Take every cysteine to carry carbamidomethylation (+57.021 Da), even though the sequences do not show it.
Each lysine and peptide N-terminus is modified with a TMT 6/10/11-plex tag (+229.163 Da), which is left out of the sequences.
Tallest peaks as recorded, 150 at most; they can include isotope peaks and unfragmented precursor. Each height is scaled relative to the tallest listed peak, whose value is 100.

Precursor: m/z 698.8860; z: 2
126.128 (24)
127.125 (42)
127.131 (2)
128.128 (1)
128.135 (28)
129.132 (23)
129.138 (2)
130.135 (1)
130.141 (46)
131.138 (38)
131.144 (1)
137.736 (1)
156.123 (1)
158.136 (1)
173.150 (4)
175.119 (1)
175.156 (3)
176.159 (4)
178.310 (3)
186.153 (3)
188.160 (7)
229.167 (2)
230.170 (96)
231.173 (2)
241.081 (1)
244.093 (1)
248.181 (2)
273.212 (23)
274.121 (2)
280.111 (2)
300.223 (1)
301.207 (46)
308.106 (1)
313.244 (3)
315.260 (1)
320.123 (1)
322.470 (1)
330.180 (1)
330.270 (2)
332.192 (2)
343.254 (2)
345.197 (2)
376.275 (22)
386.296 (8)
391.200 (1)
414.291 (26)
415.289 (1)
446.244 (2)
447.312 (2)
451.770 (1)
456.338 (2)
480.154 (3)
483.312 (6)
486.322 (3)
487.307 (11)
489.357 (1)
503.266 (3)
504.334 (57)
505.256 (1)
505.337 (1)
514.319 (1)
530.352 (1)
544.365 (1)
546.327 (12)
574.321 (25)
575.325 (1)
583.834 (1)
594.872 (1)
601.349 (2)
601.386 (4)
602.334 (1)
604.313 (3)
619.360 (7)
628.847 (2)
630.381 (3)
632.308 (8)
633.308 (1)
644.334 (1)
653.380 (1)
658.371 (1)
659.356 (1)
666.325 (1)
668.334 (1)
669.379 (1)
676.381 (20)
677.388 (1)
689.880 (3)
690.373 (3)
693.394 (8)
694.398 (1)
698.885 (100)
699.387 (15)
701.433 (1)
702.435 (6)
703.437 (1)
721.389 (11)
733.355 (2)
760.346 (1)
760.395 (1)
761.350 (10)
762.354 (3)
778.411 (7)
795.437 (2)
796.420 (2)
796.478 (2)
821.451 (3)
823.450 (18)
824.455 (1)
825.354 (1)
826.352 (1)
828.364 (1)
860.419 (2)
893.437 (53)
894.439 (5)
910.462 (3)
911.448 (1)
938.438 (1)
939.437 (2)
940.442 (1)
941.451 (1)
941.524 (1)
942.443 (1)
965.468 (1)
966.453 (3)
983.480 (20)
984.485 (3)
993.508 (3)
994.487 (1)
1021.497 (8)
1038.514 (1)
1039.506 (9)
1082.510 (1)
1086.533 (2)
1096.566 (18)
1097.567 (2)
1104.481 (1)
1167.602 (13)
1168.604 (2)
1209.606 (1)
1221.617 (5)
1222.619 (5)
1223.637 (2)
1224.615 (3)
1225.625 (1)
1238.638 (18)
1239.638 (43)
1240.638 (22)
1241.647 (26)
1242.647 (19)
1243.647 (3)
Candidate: ALCFGDQK, near certain, 99%
Modifications: only the fixed ones
Chemical formula: C56[13C]8H103N13[15N]2O17S
Calculated mass: 1395.7586 Da
Precursor error: -0.8 ppm
Matched intensity: 73%
Bonds covered: 7 of 7
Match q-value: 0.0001
Protein: Glyoxalase domain-containing protein 5 (Glod5, Q9D8I3)
Residues: 60-67
Organism: Mus musculus
Order not shown by the fragments: none
Fragment annotation:
698.885  precursor^2+
230.170  intact tag
504.334  y2
893.437  b6
130.141  tag reporter
301.207  b1
127.125  tag reporter
131.138  tag reporter
128.135  tag reporter
414.291  b2
574.321  b3
126.128  tag reporter
129.132  tag reporter
273.212  a1
376.275  y1
676.381  y4
983.480  y6
823.450  y5
1096.566  y7
699.387  precursor^2+ M+1
546.327  a3
721.389  b4
487.307  y2-NH3
386.296  a2
693.394  a4
1021.497  b7
619.360  y3
778.411  b5
894.439  b6 M+1
486.322  y2-H2O
984.485  y6 M+1
689.880  precursor-H2O^2+
993.508  a7
966.453  y6-NH3
690.373  precursor-NH3^2+
480.154  internal CFGD
231.173  intact tag M+1
601.349  y3-H2O
280.111  internal CF-CO
129.138  tag reporter
274.121  internal LC
1097.567  y7 M+1
127.131  tag reporter
965.468  y6-H2O
128.128  tag reporter
677.388  y4 M+1
575.325  b3 M+1
505.337  y2 M+1
824.455  y5 M+1
308.106  internal CF
130.135  tag reporter
244.093  internal DQ
658.371  y4-H2O
330.180  y4-NH3^2+
659.356  y4-NH3
694.398  a4 M+1
320.123  internal FGD
131.144  tag reporter
760.395  b5-H2O
602.334  y3-NH3

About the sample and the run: Sample from Mus musculus. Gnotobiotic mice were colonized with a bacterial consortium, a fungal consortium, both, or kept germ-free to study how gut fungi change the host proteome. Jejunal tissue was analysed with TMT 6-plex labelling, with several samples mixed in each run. Sample conditions: material: jejunal tissue. For digestion, trypsin was used. Spectra from Orbitrap Fusion Lumos, fragmentation method HCD.